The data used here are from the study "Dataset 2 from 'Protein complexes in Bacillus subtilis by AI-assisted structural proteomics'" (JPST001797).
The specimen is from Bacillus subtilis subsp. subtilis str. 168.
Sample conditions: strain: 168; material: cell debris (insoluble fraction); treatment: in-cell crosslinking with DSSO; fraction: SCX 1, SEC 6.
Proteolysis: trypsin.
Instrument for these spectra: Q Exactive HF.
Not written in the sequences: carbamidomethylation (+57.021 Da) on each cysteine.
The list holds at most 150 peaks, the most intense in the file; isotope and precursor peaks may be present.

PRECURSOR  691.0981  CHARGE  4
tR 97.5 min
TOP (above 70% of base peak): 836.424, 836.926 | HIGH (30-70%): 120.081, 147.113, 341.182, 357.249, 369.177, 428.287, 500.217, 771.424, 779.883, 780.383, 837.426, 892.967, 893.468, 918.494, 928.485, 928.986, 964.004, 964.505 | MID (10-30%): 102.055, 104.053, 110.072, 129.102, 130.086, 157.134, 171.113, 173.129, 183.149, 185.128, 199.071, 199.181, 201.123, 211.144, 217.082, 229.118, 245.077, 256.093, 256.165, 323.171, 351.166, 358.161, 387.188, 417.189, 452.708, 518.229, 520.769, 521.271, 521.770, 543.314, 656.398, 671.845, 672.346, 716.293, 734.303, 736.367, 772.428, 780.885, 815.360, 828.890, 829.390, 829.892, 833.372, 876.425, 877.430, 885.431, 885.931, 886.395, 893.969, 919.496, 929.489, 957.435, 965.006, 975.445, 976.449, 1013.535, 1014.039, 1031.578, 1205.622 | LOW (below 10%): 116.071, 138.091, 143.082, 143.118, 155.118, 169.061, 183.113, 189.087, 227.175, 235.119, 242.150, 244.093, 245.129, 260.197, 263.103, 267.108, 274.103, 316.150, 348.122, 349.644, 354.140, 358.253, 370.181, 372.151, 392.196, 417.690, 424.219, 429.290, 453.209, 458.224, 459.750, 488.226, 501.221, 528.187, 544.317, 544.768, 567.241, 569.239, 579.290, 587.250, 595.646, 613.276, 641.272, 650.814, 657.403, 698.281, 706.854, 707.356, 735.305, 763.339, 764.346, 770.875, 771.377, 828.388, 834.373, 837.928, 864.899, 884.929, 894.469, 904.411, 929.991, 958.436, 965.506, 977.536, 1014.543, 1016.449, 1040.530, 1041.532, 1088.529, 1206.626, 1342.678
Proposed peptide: EGSIMSEVAAIISEH(ox)CLFDLDAPIK
Estimated confidence: almost certain
Molecular formula: C120H193N29O41S2; Error: +10.2 ppm; Cleavages seen: 17 of 24; Protein: 2-oxoisovalerate dehydrogenase subunit beta (bfmBAB, P37941); Neutral mass: 2760.363 Da
Fragment ions:
- y1+, 147.113
- y2+, 260.197
- y3+, 357.249
- y4+, 428.287
- y5+, 543.314
- y6+, 656.398
- y7+, 771.424
- y8+, 918.494
- y8++, 459.750
- y9+, 1031.578
- b3+, 274.103
- b4+, 387.188
- b5+, 518.229
- b7+, 734.303
- b8+, 833.372
- b9+, 904.411
- b10+, 975.445
- b11+, 1088.529
- y1-H2O+, 129.102
- y1-NH3+, 130.086
- b2-H2O+, 169.061
- b3-H2O+, 256.093
- b4-H2O+, 369.177
- b5-H2O+, 500.217
- b6-H2O+, 587.250
- b7-H2O+, 716.293
- b8-H2O+, 815.360
- b9-H2O+, 886.395
- b10-H2O+, 957.435
- a1+, 102.055
- int(AA), 143.082
- int(VA-CO), 143.118
- int(AI-CO), 157.134
- int(VA), 171.113
- int(SI-CO), 173.129
- int(SI-H2O), 183.113
- int(PI-CO), 183.149
- int(AI), 185.128
- int(SE-CO), 189.087
- int(SE-H2O), 199.071
- int(II-CO), 199.181
- int(SI), 201.123
- int(PI), 211.144
- int(SE), 217.082
- int(II), 227.175
- int(EV), 229.118
- int(VAA), 242.150
- int(AAI), 256.165
- int(FD), 263.103
- int(SEV), 316.150
- int(MSE), 348.122
- Imm-M, 104.053
- Imm-H, 110.072
- Imm-F, 120.081
- y3+ M+1, 358.253
- b4-H2O+ M+1, 370.181
- y4+ M+1, 429.290
- b5-H2O+ M+1, 501.221
- y5+ M+1, 544.317
- y6+ M+1, 657.403
- b7+ M+1, 735.305
- y7+ M+1, 772.428
- b8+ M+1, 834.373
- y8+ M+1, 919.496
- b10-H2O+ M+1, 958.436
- b10+ M+1, 976.449